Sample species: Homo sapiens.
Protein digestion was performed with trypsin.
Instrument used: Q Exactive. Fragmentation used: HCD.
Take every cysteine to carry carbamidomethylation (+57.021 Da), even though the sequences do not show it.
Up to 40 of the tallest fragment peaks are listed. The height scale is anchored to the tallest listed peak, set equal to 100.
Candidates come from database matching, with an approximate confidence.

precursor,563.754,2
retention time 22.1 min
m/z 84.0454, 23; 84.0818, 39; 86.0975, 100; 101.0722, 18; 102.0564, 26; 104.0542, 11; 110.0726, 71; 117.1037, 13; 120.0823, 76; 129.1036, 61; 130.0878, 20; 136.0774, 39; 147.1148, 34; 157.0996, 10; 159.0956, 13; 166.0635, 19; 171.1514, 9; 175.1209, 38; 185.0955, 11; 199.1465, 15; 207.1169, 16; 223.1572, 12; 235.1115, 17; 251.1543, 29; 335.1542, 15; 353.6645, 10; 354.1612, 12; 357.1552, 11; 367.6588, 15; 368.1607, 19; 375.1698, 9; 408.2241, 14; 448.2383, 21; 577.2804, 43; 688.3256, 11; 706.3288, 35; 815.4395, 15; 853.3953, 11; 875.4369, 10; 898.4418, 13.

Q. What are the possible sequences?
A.
1) EGSFEELCR | 99%

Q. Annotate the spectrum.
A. {"175.1209": "y(1)", "335.1542": "y(2)", "448.2383": "y(3)", "577.2804": "y(4)", "706.3288": "y(5)", "353.6645": "y(5)++", "853.3953": "y(6)", "688.3256": "y(5)-H2O", "102.0564": "a(1)", "84.0454": "immonium E-H2O", "86.0975": "immonium L/I", "120.0823": "immonium F"}

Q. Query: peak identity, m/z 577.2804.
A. m/z 577.2804 represents y(4), namely the last 4 residues (ELCR), charge 1+.

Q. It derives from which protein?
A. Long-chain-fatty-acid--CoA ligase 1 (ACSL1, P33121), residues 618 to 626.